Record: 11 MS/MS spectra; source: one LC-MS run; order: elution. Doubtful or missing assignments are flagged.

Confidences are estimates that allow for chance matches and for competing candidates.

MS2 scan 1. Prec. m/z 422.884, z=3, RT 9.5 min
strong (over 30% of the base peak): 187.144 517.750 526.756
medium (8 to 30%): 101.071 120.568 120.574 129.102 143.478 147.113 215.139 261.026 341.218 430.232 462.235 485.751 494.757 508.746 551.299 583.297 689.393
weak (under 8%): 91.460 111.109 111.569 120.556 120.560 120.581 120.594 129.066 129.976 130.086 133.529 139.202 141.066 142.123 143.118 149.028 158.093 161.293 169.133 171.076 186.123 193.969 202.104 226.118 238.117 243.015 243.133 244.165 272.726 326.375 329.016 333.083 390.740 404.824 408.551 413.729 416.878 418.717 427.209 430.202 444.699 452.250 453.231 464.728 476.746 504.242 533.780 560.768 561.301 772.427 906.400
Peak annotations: 147.113 = y(1), 561.301 = y(4), 689.393 = y(5), 418.717 = y(6)^2+, 462.235 = y(7)^2+, 526.756 = y(8)^2+, 583.297 = y(9)^2+, 215.139 = b(2), 560.768 = b(9)^2+, 129.102 = y(1)-18, 130.086 = y(1)-17, 430.232 = y(3)-17, 772.427 = y(6)-64, 453.231 = y(7)-18^2+, 494.757 = y(8)-64^2+, 517.750 = y(8)-18^2+, 551.299 = y(9)-64^2+, 187.144 = a(2), 416.878 = p-18^3+, 243.133 = int. LE
Rank 1: TLESM(ox)KNK(cam)DK
Probability correct: 0.50
Runners-up: TLESM(ox)KNKD(cam)K 0.20; another sequence or form 0.30
The peaks do not settle the modification site.

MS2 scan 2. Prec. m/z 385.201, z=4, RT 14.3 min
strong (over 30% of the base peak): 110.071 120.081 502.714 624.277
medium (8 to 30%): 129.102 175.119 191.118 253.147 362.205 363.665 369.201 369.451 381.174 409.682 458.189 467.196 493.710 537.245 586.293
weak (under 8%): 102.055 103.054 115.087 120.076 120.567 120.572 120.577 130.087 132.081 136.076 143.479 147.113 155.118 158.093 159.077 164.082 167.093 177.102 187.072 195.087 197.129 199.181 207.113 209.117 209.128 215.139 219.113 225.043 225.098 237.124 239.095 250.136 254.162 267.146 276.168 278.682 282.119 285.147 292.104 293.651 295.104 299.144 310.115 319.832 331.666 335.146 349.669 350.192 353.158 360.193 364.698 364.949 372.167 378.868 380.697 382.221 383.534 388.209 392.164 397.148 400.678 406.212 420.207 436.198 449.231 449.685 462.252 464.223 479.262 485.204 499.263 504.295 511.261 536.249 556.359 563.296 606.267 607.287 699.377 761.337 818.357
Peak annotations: 147.113 = y(1), 362.205 = y(4), 499.263 = y(5), 250.136 = y(5)^2+, 167.093 = y(5)^3+, 586.293 = y(6), 293.651 = y(6)^2+, 699.377 = y(7), 350.192 = y(7)^2+, 360.193 = y(10)^3+, 299.144 = b(5)^2+, 363.665 = b(6)^2+, 420.207 = b(7)^2+, 129.102 = y(1)-18, 130.087 = y(1)-17, 462.252 = y(9)-18^2+, 209.128 = b(2)-17, 511.261 = b(9)-18^2+, 369.201 = p-64^4+, 380.697 = p-18^4+, 102.055 = imm E, 110.071 = imm H, 369.451 = p-64^4+ iso1
Rank 1: (+26)-AKSM(ox)HELISHGGTK
Probability correct: 0.70
Runners-up: another sequence or form 0.30

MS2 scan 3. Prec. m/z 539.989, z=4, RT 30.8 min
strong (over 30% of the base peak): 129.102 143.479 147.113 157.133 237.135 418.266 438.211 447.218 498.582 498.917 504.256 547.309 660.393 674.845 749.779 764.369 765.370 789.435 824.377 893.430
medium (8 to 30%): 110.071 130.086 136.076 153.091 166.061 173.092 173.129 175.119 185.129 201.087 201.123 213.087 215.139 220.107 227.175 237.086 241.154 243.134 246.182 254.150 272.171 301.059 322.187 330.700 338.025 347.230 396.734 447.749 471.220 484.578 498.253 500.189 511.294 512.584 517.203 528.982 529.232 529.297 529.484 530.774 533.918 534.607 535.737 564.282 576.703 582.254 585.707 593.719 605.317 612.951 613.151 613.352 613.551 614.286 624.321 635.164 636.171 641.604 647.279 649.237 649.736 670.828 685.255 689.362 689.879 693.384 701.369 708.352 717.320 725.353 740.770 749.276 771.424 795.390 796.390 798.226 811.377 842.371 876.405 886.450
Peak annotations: 147.113 = y(1), 246.182 = y(2), 347.230 = y(3), 418.266 = y(4), 547.309 = y(5), 660.393 = y(6), 330.700 = y(6)^2+, 789.435 = y(7), 237.135 = b(2), 635.164 = b(5), 798.226 = b(6), 649.237 = b(10)^2+, 749.276 = b(12)^2+, 129.102 = y(1)-18, 130.086 = y(1)-17, 201.123 = y(4)-17^2+, 529.297 = y(5)-18, 322.187 = y(6)-17^2+, 771.424 = y(7)-18, 740.770 = b(12)-17^2+, 535.737 = p-17^4+, 110.071 = imm H, 136.076 = imm Y, 649.736 = b(10)^2+ iso1
Rank 1: VHSEEYEKNQAEIEATVK plus an iron(III) ion in place of three protons (+52.911 Da), site not determined
Probability correct: 0.90
Runners-up: n/a

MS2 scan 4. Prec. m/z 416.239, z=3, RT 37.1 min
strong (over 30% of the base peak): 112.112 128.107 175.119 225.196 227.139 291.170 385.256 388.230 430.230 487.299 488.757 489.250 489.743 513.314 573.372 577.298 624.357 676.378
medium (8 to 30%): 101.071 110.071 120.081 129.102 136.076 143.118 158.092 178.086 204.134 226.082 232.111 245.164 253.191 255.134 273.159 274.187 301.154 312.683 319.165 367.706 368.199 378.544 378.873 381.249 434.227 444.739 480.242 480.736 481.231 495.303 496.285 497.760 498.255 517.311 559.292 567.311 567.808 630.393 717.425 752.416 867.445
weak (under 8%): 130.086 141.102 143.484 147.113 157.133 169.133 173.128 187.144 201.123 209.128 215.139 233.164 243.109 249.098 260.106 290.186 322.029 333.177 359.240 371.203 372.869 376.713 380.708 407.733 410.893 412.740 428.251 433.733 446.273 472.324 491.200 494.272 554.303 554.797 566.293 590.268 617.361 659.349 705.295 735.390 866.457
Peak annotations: 175.119 = y(1), 274.187 = y(2), 388.230 = y(3), 487.299 = y(4), 624.357 = y(5), 312.683 = y(5)^2+, 752.416 = y(6), 376.713 = y(6)^2+, 866.457 = y(7), 433.733 = y(7)^2+, 497.760 = y(8)^2+, 554.303 = y(9)^2+, 253.191 = b(2), 381.249 = b(3), 380.708 = b(6)^2+, 158.092 = y(1)-17, 371.203 = y(3)-17, 735.390 = y(6)-17, 368.199 = y(6)-17^2+, 489.250 = y(8)-17^2+, 112.112 = a(1), 225.196 = a(2), 101.071 = imm Q, 110.071 = imm H
Rank 1: (+26)-LLQNQHVNVR
Probability correct: 0.85
Runners-up: another sequence or form 0.15
Matched intensity: 34% | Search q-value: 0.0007 | Order not fixed by the main ion series: none

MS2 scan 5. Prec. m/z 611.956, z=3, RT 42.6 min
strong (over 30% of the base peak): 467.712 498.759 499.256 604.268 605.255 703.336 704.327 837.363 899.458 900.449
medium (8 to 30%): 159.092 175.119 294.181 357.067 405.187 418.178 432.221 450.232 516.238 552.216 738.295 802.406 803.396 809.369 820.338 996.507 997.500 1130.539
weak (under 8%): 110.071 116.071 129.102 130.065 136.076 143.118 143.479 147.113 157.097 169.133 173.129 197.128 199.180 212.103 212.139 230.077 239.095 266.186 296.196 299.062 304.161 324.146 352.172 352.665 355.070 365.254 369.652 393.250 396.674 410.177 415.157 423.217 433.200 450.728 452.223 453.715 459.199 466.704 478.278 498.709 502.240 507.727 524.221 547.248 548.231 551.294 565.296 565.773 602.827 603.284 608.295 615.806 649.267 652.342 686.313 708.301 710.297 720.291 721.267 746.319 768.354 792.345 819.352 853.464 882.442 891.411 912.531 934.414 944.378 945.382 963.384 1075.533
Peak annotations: 175.119 = y(1), 304.161 = y(2), 432.221 = y(3), 547.248 = y(4), 604.268 = y(5), 703.336 = y(6), 352.172 = y(6)^2+, 802.406 = y(7), 899.458 = y(8), 450.232 = y(8)^2+, 996.507 = y(9), 498.759 = y(9)^2+, 230.077 = b(2), 415.157 = b(4), 552.216 = b(5), 738.295 = b(6), 369.652 = b(6)^2+, 837.363 = b(7), 934.414 = b(8), 467.712 = b(8)^2+, 516.238 = b(9)^2+, 1130.539 = b(10), 565.773 = b(10)^2+, 686.313 = y(6)-17, 720.291 = b(6)-18, 721.267 = b(6)-17, 819.352 = b(7)-18, 820.338 = b(7)-17, 410.177 = b(7)-18^2+, 459.199 = b(8)-17^2+, 507.727 = b(9)-17^2+, 524.221 = a(5), 710.297 = a(6), 809.369 = a(7), 129.102 = int. VG-28, 157.097 = int. VG, 169.133 = int. VP-28, 197.128 = int. VP, 294.181 = int. VPP, 296.196 = int. PVV, 324.146 = int. HW, 393.250 = int. VPPV, 423.217 = int. HWV, 565.296 = int. PPVVGD, 110.071 = imm H, 159.092 = imm W
Rank 1: NDNAHWVPPVVGDQER as its M+1 isotope
Probability correct: 0.85
Runners-up: another sequence or form 0.15
Matched intensity: 61% | Order not fixed by the main ion series: N1-D2, N3-A4

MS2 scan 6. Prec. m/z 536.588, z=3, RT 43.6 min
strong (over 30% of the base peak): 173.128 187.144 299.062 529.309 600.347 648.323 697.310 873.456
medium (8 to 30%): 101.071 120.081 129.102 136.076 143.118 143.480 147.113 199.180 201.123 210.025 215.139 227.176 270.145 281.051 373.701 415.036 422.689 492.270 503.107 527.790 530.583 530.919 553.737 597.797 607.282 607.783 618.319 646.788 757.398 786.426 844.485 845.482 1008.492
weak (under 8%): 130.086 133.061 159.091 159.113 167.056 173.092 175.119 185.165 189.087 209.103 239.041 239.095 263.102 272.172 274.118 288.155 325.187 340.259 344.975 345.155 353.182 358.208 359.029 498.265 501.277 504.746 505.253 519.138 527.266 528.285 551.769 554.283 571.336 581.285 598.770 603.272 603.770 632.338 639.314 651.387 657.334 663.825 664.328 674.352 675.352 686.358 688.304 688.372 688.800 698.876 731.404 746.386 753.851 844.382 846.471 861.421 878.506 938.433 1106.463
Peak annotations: 147.113 = y(1), 358.208 = y(3), 422.689 = y(6)^2+, 1106.463 = y(8), 553.737 = y(8)^2+, 603.272 = y(9)^2+, 646.788 = y(10)^2+, 697.310 = y(11)^2+, 753.851 = y(12)^2+, 215.139 = b(2), 129.102 = y(1)-18, 130.086 = y(1)-17, 373.701 = y(6)-98^2+, 861.421 = y(7)-98, 1008.492 = y(8)-98, 504.746 = y(8)-98^2+, 554.283 = y(9)-98^2+, 597.797 = y(10)-98^2+, 648.323 = y(11)-98^2+, 688.304 = y(11)-18^2+, 688.800 = y(11)-17^2+, 187.144 = a(2), 530.583 = p-18^3+, 270.145 = int. TSV-18, 288.155 = int. TSV, 120.081 = imm F, 136.076 = imm Y, 530.919 = p-18^3+ iso1, 603.770 = y(9)^2+ iso1
Rank 1: TLTSVFDYRS(ph)PNK
Probability correct: 0.98
Runners-up: n/a
Matched intensity: 40% | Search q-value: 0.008 | Order not fixed by the main ion series: F6-D7, Y8-S10, P11-N12

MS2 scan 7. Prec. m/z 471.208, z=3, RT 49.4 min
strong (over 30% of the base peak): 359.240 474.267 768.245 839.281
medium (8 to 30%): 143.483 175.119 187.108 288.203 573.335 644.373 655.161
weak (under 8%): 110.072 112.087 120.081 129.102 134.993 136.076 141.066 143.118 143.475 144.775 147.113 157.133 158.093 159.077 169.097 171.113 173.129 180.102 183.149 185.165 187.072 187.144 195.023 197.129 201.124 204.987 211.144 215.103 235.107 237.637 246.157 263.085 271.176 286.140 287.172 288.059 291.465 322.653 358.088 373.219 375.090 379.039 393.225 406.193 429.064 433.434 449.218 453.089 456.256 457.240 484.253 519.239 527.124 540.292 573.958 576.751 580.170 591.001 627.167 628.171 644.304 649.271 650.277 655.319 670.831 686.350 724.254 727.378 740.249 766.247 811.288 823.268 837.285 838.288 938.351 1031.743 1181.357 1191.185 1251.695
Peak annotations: 175.119 = y(1), 288.203 = y(2), 359.240 = y(3), 474.267 = y(4), 237.637 = y(4)^2+, 573.335 = y(5), 287.172 = y(5)^2+, 644.373 = y(6), 429.064 = b(3), 655.161 = b(5), 768.245 = b(6), 839.281 = b(7), 938.351 = b(8), 158.093 = y(1)-17, 271.176 = y(2)-17, 456.256 = y(4)-18, 457.240 = y(4)-17, 197.129 = b(2)-64, 627.167 = a(5), 740.249 = a(6), 811.288 = a(7), 143.118 = int. AV-28, 159.077 = int. DA-28, 171.113 = int. AV, 187.072 = int. DA, 187.108 = int. VD-28, 215.103 = int. VD, 286.140 = int. AVD, 112.087 = imm R-17
Rank 1: LM(ox)DPELAVDALR with an iron(III) ion in place of three protons (+52.911 Da); the site is not settled
Probability correct: 0.90
Runners-up: n/a

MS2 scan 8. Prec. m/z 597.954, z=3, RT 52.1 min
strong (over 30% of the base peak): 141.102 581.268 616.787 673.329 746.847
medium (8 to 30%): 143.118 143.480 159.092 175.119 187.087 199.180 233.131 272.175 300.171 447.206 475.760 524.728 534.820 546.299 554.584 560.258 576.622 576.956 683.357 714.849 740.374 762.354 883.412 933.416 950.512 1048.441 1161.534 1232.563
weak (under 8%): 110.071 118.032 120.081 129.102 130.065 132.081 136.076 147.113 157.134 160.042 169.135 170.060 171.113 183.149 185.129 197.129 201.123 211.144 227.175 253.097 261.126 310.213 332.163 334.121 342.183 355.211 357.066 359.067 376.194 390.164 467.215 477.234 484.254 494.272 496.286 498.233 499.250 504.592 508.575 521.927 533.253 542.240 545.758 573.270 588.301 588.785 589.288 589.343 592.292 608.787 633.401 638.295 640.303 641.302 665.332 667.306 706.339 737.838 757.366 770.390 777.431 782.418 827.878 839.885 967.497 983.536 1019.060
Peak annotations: 175.119 = y(1), 376.194 = y(3), 546.299 = y(5), 683.357 = y(6), 342.183 = y(6)^2+, 770.390 = y(7), 933.416 = y(8), 467.215 = y(8)^2+, 1048.441 = y(9), 524.728 = y(9)^2+, 1161.534 = y(10), 581.268 = y(10)^2+, 1232.563 = y(11), 616.787 = y(11)^2+, 673.329 = y(12)^2+, 746.847 = y(13)^2+, 498.233 = y(13)^3+, 839.885 = y(14)^2+, 560.258 = y(14)^3+, 300.171 = b(2), 447.206 = b(3), 714.849 = y(13)-64^2+, 737.838 = y(13)-18^2+, 272.175 = a(2), 576.622 = p-64^3+, 143.118 = int. GI-28, 157.134 = int. IA-28, 171.113 = int. GI, 185.129 = int. IA, 233.131 = int. M(ox)I-28, 261.126 = int. M(ox)I, 332.163 = int. M(ox)IA, 334.121 = int. WM(ox), 110.071 = imm H, 159.092 = imm W, 576.956 = p-64^3+ iso1
Rank 1: LWM(ox)IALDM(diox)SHGINSR
Probability correct: 0.90
Runners-up: n/a
Matched intensity: 61% | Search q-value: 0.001 | Order not fixed by the main ion series: G11-I12, N13-S14

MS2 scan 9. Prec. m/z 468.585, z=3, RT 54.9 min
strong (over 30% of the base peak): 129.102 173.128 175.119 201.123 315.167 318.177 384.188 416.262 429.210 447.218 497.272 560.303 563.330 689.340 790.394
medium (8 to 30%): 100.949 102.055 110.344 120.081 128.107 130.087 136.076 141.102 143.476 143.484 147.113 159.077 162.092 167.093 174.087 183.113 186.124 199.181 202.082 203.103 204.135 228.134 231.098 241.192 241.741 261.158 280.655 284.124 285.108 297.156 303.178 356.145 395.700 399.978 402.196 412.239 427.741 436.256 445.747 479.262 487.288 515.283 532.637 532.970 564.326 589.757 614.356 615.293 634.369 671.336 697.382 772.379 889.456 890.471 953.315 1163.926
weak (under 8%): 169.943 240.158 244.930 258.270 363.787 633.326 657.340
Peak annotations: 147.113 = y(1), 261.158 = y(2), 447.218 = y(3), 560.303 = y(4), 280.655 = y(4)^2+, 689.340 = y(5), 790.394 = y(6), 395.700 = y(6)^2+, 889.456 = y(7), 201.123 = b(2), 315.167 = b(3), 402.196 = b(4), 515.283 = b(5), 614.356 = b(6), 129.102 = y(1)-18, 130.087 = y(1)-17, 429.210 = y(3)-18, 671.336 = y(5)-18, 772.379 = y(6)-18, 183.113 = b(2)-18, 297.156 = b(3)-18, 384.188 = b(4)-18, 497.272 = b(5)-18, 697.382 = b(7)-18, 173.128 = a(2), 487.288 = a(5), 174.087 = int. NS-28, 202.082 = int. NS, 203.103 = int. TE-28, 228.134 = int. LN, 231.098 = int. TE, 102.055 = imm E
Rank 1: SLNSIVTELE(cam)NK
Probability correct: 0.55
Runners-up: SLNSIVTELENK(cam) 0.05; another sequence or form 0.40
The peaks do not settle the modification site.

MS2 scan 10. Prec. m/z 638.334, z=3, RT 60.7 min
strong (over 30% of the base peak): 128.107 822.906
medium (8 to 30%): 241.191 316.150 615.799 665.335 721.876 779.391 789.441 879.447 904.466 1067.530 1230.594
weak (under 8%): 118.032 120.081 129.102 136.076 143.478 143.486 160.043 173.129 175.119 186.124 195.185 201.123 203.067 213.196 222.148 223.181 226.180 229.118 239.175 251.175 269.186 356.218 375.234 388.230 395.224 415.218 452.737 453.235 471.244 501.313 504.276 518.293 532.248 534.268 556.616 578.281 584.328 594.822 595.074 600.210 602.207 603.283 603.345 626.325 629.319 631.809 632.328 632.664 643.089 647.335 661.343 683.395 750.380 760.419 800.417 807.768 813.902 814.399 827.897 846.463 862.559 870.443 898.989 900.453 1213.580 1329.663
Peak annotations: 175.119 = y(1), 388.230 = y(3), 501.313 = y(4), 661.343 = y(5), 789.441 = y(6), 395.224 = y(6)^2+, 904.466 = y(7), 452.737 = y(7)^2+, 1067.530 = y(8), 534.268 = y(8)^2+, 1230.594 = y(9), 615.799 = y(9)^2+, 1329.663 = y(10), 665.335 = y(10)^2+, 721.876 = y(11)^2+, 779.391 = y(12)^2+, 822.906 = y(13)^2+, 879.447 = y(14)^2+, 269.186 = b(2), 356.218 = b(3), 471.244 = b(4), 584.328 = b(5), 683.395 = b(6), 846.463 = b(7), 813.902 = y(13)-18^2+, 814.399 = y(13)-17^2+, 870.443 = y(14)-18^2+, 251.175 = b(2)-18, 453.235 = b(4)-18, 128.107 = a(1), 241.191 = a(2), 632.328 = p-18^3+, 173.129 = int. LS-28, 201.123 = int. LS, 203.067 = int. SD, 229.118 = int. DI, 316.150 = int. LSD, 415.218 = int. SDIV, 136.076 = imm Y, 632.664 = p-18^3+ iso1
Rank 1: (ac)-LLSDIVYYDKC(cam)LNVR
Probability correct: 0.75
Runners-up: another sequence or form 0.25

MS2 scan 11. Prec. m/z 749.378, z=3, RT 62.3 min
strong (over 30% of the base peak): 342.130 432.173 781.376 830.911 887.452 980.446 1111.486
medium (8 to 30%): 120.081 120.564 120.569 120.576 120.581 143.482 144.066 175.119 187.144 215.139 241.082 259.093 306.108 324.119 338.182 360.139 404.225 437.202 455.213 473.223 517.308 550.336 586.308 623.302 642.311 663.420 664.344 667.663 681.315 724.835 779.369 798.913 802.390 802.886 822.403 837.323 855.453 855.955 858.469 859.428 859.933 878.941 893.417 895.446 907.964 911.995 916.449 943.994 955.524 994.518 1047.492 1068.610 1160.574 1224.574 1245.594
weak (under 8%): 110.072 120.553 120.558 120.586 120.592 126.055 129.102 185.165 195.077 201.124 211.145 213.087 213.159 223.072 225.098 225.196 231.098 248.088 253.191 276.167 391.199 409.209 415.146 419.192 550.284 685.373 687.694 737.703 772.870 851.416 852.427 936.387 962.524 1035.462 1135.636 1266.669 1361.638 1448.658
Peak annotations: 175.119 = y(1), 276.167 = y(2), 404.225 = y(3), 517.308 = y(4), 664.344 = y(5), 779.369 = y(6), 893.417 = y(7), 980.446 = y(8), 1111.486 = y(9), 1224.574 = y(10), 1361.638 = y(11), 681.315 = y(11)^2+, 1448.658 = y(12), 724.835 = y(12)^2+, 781.376 = y(13)^2+, 830.911 = y(14)^2+, 887.452 = y(15)^2+, 943.994 = y(16)^2+, 994.518 = y(17)^2+, 259.093 = b(2), 360.139 = b(3), 473.223 = b(4), 586.308 = b(5), 685.373 = b(6), 1135.636 = b(10), 1266.669 = b(11), 916.449 = y(8)-64, 1047.492 = y(9)-64, 1160.574 = y(10)-64, 772.870 = y(13)-17^2+, 798.913 = y(14)-64^2+, 822.403 = y(14)-17^2+, 855.453 = y(15)-64^2+, 878.941 = y(15)-17^2+, 911.995 = y(16)-64^2+, 962.524 = y(17)-64^2+, 241.082 = b(2)-18, 342.130 = b(3)-18, 455.213 = b(4)-18, 144.066 = a(1), 231.098 = a(2), 185.165 = int. LV-28, 187.144 = int. TI-28, 201.124 = int. LS, 213.159 = int. LV, 215.139 = int. TI, 225.098 = int. SH, 338.182 = int. LSH, 110.072 = imm H, 855.955 = y(15)-64^2+ iso1
Rank 1: (ac)-ESTILVLSHLMSNDM(ox)IQTR
Probability correct: 0.85
Runners-up: another sequence or form 0.15
Matched intensity: 62% | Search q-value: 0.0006 | Order not fixed by the main ion series: E1-S2

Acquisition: Sample origin: Caenorhabditis elegans. Recombinant proteins cross-linked with 0.5 mM BS3, cross-linked bands excised from SDS-PAGE, in-gel trypsin digest; Vanquish Neo with 50 cm µPAC Neo column, 60 min gradient; Orbitrap Ascend DDA, stepped HCD. Peptides were generated by digestion with trypsin. Tandem mass spectra were obtained on Orbitrap Ascend.